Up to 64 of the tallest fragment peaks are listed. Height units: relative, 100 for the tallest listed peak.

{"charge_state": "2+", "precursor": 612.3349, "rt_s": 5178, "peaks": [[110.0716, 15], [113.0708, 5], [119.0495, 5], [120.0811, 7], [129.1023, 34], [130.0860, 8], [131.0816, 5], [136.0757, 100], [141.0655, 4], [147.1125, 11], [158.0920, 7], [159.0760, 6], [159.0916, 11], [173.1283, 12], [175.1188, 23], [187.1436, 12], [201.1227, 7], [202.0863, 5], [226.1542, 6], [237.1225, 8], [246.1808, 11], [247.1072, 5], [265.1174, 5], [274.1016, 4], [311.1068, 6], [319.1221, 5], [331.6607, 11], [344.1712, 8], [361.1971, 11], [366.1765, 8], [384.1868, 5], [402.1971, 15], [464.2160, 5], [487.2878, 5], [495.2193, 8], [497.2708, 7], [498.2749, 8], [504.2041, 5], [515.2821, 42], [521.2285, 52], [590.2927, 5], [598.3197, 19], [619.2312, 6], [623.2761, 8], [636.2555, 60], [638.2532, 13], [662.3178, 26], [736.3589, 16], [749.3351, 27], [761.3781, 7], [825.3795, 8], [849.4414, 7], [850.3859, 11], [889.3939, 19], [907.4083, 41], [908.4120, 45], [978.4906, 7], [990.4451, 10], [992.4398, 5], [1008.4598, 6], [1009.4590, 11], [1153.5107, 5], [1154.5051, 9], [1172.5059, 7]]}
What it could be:
#1 LS[+27.9949]HEQLLEVK: 35%
Fragment annotation: y1 = 147.11, y2 = 246.18, y8++ = 498.27, b3 = 366.18, b4 = 495.22, b5 = 623.28, b6 = 736.36, b7 = 849.44, b8 = 978.49, y1-H2O = 129.10, y1-NH3 = 130.09, a2 = 201.12, immonium H = 110.07

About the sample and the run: The sample was sourced from Mus musculus. The sample: genotype: wild type; material: heart; extract: integral membrane fraction (carbonate-extracted); time: adult. The peptides result from digestion with trypsin.